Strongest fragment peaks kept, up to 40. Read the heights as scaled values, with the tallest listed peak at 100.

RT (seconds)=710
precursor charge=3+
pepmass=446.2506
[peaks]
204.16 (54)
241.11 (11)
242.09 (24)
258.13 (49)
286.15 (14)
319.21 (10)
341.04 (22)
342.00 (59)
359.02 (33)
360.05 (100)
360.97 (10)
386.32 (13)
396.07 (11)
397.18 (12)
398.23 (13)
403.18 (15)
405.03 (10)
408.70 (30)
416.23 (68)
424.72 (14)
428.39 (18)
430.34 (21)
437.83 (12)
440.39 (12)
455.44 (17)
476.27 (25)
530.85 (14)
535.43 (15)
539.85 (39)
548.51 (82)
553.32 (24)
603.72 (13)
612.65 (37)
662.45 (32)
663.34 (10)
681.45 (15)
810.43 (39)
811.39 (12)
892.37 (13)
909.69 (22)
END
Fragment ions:
m/z 204.16: y2
m/z 319.21: y3
m/z 416.23: y4
m/z 553.32: y5
m/z 681.45: y6
m/z 810.43: y7
m/z 455.44: y8^2
m/z 548.51: y9^2
m/z 612.65: y10^2
m/z 408.70: y10^3
m/z 242.09: b2
m/z 428.39: b3
m/z 398.23: y4-H2O
m/z 440.39: precursor-H2O^3
m/z 811.39: y7 13C
Likeliest peptide: IKWVEKHPDGK
Assignment confidence: 99%
PTMs: none
Chemical formula: C62H97N17O16
Theoretical neutral mass: 1335.7299 Da
Precursor error: +0.0 ppm
Cleavages seen: 9 of 10
Taxon: Caenorhabditis elegans

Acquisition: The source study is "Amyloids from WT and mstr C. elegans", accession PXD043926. The sample comes from Caenorhabditis elegans. The protease used was trypsin. For these measurements the instrument was Orbitrap Fusion Lumos and fragmentation was done by HCD. Fragment tolerance: 0.5 m/z.